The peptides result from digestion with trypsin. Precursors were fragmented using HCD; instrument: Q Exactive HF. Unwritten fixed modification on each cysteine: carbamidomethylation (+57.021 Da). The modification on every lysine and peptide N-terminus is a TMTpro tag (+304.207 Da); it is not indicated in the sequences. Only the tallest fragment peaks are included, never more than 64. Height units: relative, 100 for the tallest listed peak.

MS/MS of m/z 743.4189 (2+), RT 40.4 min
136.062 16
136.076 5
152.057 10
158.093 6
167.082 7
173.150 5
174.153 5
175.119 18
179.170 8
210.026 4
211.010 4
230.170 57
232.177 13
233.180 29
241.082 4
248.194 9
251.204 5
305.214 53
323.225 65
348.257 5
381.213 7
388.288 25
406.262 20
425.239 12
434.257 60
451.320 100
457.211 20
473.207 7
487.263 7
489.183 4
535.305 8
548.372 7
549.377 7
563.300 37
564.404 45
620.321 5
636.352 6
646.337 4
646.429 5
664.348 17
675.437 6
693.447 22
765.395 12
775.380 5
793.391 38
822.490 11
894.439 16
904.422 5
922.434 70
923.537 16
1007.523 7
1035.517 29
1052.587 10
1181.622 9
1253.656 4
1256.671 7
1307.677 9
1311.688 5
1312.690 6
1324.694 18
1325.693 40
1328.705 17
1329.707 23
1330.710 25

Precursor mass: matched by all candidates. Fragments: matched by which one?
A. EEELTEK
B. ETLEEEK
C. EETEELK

The answer is C, EETEELK. Matching b and y ions: 6 for A, 5 for B and 12 for C.

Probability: 99%
What each peak is:
y1 451.32
y2 564.40
y3 693.45
y4 822.49
y5 923.54
y6 1052.59
b1 434.26
b2 563.30
b3 664.35
b4 793.39
b5 922.43
b6 1035.52
y3-H2O 675.44
b3-H2O 646.34
b4-H2O 775.38
b5-H2O 904.42
a1 406.26
a2 535.31
a3 636.35
a4 765.40
a5 894.44
a6 1007.52
int(ETEE) 489.18
whole tag 305.21